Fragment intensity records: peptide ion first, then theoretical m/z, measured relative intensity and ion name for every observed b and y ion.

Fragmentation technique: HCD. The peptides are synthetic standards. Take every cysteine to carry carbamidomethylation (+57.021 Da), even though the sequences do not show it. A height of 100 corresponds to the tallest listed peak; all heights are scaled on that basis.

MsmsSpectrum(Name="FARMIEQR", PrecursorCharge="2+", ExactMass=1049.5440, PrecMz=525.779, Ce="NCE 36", mzs=[175.119,219.113,303.178,374.694,375.214,416.727,432.220,452.245,506.254,545.304,619.338,676.345,748.381,876.440], intensities=[45.39,13.67,100.00,3.76,17.52,5.04,17.75,5.98,11.51,22.17,22.52,43.33,83.40,18.10], ion=["y1","b2","y2","b6^2+","b3","y6^2+","y3","y7^2+","b4","y4","b5","y5","b6","b7"])

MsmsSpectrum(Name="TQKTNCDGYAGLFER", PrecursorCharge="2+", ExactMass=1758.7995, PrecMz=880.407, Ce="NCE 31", mzs=[175.119,230.114,304.162,358.208,451.230,459.256,564.314,573.299,621.336,651.283,692.373,733.330,765.854,829.883,848.357,855.436,912.457,1027.484,1068.442,1139.479,1187.515,1196.500,1301.558,1309.584,1402.606,1530.701,1585.695], intensities=[18.33,58.45,6.46,12.67,19.20,20.12,5.60,6.33,24.50,0.69,26.44,3.55,100.00,7.30,11.00,8.59,67.53,26.49,2.74,2.46,32.59,1.03,48.93,2.33,83.74,26.05,1.51], ion=["y1","b2","y2","b3","y3","b4","y4","b5","y5","y11^2+","y6","b6","y13^2+","y14^2+","b7","y7","y8","y9","b9","b10","y10","b11","y11","b12","y12","y13","b14"])

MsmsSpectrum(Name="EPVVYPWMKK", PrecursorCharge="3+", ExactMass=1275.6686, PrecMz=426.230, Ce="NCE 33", mzs=[147.113,227.103,275.208,296.667,345.194,406.248,425.239,426.725,476.260,525.794,574.320,592.328,689.380,852.444,951.512], intensities=[17.03,0.85,19.49,1.64,65.33,28.59,1.55,30.42,2.86,1.76,2.48,35.89,100.00,29.52,5.40], ion=["y1","b2","y2","y4^2+","y5^2+","y3","b4","y6^2+","y7^2+","y8^2+","y9^2+","y4","y5","y6","y7"])

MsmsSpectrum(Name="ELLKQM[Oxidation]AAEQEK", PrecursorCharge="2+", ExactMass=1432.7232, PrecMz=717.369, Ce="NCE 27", mzs=[147.113,243.134,276.155,356.218,404.214,484.313,533.257,539.763,579.795,596.306,604.294,612.372,644.316,652.848,675.331,759.407,822.366,830.444,901.481,950.425,1030.524,1078.520,1158.582,1191.604,1287.625], intensities=[21.01,53.71,22.99,18.84,25.05,10.21,21.90,75.29,2.61,100.00,22.11,16.63,9.53,30.30,29.30,10.61,37.30,3.97,9.46,77.00,17.91,37.55,11.95,12.14,13.49], ion=["y1","b2","y2","b3","y3","b4","y4","y9^2+","b10^2+","y10^2+","y5","b5","b11^2+","y11^2+","y6","b6","y7","b7","b8","y8","b9","y9","b10","y10","b11"])